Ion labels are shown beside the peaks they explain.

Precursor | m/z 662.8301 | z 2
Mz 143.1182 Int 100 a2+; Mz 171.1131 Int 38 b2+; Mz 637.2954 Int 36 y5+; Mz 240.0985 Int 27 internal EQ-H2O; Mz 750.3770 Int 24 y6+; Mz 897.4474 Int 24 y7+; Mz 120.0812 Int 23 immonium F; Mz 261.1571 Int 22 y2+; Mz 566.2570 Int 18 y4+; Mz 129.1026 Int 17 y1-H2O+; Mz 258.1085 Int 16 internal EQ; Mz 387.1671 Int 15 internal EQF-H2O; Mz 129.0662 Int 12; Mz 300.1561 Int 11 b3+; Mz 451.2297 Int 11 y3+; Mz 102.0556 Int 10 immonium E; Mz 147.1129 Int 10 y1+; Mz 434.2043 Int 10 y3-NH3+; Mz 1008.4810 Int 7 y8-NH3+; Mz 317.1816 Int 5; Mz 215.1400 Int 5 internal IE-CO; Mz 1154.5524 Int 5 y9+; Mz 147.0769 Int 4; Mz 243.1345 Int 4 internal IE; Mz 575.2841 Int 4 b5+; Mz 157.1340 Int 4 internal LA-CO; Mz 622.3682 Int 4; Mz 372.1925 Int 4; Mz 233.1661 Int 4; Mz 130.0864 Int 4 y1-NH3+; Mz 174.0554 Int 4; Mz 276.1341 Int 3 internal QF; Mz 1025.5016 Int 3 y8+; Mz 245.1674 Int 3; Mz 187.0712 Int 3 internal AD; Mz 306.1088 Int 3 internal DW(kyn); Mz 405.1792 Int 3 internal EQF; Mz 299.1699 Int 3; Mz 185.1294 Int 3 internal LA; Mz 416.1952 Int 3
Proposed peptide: GIEQFLADW(kyn)NK (90%)
Modifications: oxidation to kynurenine on W9 | Molecular formula: C60H89N15O19 | Calculated mass: 1323.6459 Da | Precursor mass error: -0.2 ppm | Cleavages seen: 9 of 10 | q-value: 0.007 | Protein's organism: Bacillus subtilis | Order not fixed by the main ion series: G1-I2

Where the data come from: Organism: Bacillus subtilis subsp. subtilis str. 168. The sample: strain: 168. The sample was digested using trypsin. Data were collected on Q Exactive.